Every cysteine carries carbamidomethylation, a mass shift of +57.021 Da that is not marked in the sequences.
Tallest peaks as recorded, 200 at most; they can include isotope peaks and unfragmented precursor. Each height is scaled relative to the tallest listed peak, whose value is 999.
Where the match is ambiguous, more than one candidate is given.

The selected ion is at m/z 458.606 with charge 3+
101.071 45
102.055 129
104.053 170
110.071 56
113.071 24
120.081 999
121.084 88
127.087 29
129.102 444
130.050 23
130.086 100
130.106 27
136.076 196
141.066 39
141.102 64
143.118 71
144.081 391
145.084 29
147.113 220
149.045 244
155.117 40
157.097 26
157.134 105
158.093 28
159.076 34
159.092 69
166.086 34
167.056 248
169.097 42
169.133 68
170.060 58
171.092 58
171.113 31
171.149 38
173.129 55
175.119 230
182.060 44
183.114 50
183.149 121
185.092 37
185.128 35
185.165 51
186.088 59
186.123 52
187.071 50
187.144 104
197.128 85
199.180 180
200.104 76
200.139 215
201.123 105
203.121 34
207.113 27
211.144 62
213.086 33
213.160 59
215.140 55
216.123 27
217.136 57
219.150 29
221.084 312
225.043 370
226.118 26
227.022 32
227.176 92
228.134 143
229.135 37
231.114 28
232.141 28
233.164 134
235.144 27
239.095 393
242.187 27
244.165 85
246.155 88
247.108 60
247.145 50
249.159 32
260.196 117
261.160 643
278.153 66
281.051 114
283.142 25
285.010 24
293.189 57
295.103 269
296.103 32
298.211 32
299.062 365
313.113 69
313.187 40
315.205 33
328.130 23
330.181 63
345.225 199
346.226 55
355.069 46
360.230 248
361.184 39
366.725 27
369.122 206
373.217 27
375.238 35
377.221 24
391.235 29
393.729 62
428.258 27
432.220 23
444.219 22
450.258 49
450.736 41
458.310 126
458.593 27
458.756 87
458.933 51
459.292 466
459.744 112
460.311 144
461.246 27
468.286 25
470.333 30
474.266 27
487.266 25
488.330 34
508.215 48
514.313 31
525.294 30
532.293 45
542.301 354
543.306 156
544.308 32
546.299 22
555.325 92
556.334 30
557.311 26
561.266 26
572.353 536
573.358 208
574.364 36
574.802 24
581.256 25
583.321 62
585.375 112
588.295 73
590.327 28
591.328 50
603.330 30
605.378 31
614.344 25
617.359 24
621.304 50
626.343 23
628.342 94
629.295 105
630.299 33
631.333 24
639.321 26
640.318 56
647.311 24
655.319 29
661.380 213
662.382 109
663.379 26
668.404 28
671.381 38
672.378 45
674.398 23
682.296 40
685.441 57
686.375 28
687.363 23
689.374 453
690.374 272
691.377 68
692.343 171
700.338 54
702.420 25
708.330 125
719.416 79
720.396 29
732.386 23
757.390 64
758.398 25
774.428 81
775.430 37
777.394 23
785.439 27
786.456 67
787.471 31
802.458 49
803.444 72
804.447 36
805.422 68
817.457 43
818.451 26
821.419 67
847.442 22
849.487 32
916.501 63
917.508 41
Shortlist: {"RITGNFLNIVAR": "99%"}
PTMs: none | Calculated monoisotopic mass: 1372.7939 Da | Share of listed intensity explained: 26% | Bond coverage: 9 of 11 | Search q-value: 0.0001 | Source protein: Cell division protein FtsA (ftsA, A0A139KTW5) | Location: 150-161 | Order not fixed by the main ion series: R1-T3
Fragment assignments: imm(F) (120.081), y5+ (572.353), b6+ (689.374), b5+ (542.301), b6+ iso1 (690.374), y1+ (175.119), a6+ (661.380), y5+ iso1 (573.358), y3+ (345.225), b5+ iso1 (543.306), a6+ iso1 (662.382), y5-NH3+ (555.325), y2+ (246.155), imm(F) iso1 (121.084), b6+ iso2 (691.377), b8+ (916.501), y6+ (685.441), y3+ iso1 (346.226), b3++ (186.123), b7+ (802.458), b8+ iso1 (917.508), y5+ iso2 (574.364), b5+ iso2 (544.308), a5+ (514.313), y5-NH3+ iso1 (556.334), b2-NH3++ (127.087), y6-NH3+ (668.404), y1-NH3+ (158.093), b4+ (428.258), b7-NH3+ (785.439)

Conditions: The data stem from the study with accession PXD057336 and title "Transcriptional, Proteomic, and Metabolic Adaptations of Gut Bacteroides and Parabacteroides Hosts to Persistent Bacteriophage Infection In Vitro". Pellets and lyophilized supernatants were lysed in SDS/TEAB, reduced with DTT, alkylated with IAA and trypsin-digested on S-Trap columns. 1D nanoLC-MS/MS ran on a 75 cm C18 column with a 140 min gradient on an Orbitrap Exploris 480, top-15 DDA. Protease used: trypsin. Acquired on Orbitrap Exploris 480 with HCD.